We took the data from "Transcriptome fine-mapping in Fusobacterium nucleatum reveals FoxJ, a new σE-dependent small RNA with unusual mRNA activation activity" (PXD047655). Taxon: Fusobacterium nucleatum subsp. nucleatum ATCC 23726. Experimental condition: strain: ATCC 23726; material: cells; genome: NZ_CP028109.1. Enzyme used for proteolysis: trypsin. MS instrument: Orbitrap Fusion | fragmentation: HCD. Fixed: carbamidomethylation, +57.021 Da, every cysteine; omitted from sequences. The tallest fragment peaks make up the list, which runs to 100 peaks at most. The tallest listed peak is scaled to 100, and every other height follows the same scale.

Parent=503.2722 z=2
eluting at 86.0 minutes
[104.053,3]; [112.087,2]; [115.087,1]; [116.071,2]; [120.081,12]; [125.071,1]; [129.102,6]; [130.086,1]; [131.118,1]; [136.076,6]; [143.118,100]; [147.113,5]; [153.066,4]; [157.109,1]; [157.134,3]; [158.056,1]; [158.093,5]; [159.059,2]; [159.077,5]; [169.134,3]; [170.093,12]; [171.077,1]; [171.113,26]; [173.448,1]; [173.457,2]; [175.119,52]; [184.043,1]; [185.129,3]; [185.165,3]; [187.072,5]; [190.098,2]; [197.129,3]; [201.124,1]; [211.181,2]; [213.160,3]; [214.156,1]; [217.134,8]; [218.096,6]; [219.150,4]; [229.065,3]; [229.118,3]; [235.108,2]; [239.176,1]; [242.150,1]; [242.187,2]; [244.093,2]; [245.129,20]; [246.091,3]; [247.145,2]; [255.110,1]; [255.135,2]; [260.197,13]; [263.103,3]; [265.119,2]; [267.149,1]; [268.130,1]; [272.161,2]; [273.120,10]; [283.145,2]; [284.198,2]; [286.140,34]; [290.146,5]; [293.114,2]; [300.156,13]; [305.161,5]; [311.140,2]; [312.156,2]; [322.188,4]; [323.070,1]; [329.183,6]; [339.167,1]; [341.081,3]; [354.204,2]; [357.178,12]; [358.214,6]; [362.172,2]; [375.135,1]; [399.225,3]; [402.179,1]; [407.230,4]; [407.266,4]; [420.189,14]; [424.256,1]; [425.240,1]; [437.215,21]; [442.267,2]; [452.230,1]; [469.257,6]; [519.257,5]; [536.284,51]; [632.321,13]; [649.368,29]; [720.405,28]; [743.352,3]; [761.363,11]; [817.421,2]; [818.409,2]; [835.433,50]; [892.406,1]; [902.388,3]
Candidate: GIDAIVFDR, 0.99
Modifications: none; Formula: C45H72N12O14; Precursor mass error: +0.7 ppm; Intensity explained: 71%; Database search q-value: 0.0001; Observed mass: 1004.530 Da; Residues whose order the peaks leave open: G1-I2
Interpreted peaks:
* 112.087 = imm R-NH3
* 120.081 = imm F
* 143.118 = a2
* 157.109 = y1-H2O
* 157.134 = int AI-CO
* 158.093 = y1-NH3
* 159.077 = int DA-CO
* 171.113 = b2
* 175.119 = y1
* 185.129 = int AI
* 185.165 = int IV-CO
* 187.072 = int DA
* 201.124 = int ID-CO
* 213.160 = int IV
* 219.150 = int VF-CO
* 229.118 = int ID
* 235.108 = int FD-CO
* 247.145 = int VF
* 263.103 = int FD
* 268.130 = b3-H2O
* 273.120 = y2-NH3
* 284.198 = int AIV
* 286.140 = b3
* 290.146 = y2
* 300.156 = int IDA
* 329.183 = a4
* 339.167 = b4-H2O
* 357.178 = b4
* 362.172 = int VFD
* 399.225 = int DAIV
* 420.189 = y3-NH3
* 437.215 = y3
* 519.257 = y4-NH3
* 536.284 = y4
* 649.368 = y5
* 720.405 = y6
* 817.421 = y7-H2O
* 818.409 = y7-NH3
* 835.433 = y7
Apparently also in the isolation window: NMEYFFR [z=2] - b2 246.091, y2 322.188, b3 375.135, y3 469.257, y4 632.321, y5 761.363, y6 892.406